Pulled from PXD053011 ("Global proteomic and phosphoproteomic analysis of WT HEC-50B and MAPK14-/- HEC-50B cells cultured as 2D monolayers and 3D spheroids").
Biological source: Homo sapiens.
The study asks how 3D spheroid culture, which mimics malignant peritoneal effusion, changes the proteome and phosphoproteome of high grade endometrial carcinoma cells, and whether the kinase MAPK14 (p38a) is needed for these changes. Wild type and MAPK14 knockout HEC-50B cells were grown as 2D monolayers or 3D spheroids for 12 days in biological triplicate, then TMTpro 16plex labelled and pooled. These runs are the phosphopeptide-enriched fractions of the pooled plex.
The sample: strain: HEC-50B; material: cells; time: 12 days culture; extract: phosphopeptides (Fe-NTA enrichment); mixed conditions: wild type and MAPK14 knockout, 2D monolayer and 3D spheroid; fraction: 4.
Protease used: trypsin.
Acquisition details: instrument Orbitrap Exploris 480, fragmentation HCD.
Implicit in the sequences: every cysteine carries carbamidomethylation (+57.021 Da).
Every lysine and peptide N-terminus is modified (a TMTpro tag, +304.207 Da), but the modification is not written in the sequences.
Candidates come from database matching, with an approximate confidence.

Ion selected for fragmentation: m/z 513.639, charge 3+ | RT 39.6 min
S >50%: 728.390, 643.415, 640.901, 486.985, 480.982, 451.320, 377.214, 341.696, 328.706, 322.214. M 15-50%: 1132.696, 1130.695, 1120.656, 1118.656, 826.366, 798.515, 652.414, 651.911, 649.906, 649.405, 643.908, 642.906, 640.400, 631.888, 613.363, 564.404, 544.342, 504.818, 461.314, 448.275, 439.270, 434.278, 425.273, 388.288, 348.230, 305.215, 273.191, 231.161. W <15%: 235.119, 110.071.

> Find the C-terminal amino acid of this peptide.
Lysine (K)

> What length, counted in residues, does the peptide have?
The peptide is 7 residues long.

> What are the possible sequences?
RIS(+79.97)PHIK (almost certain, 98%)

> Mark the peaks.
110.071 [imm H], 231.161 [b1^2+], 305.215 [cleaved tag], 322.214 [b3-H3PO4^2+], 439.270 [b5-H3PO4^2+], 451.320 [y1], 461.314 [b1], 480.982 [p-H3PO4^3+], 564.404 [y2], 643.415 [b3-H3PO4], 798.515 [y4]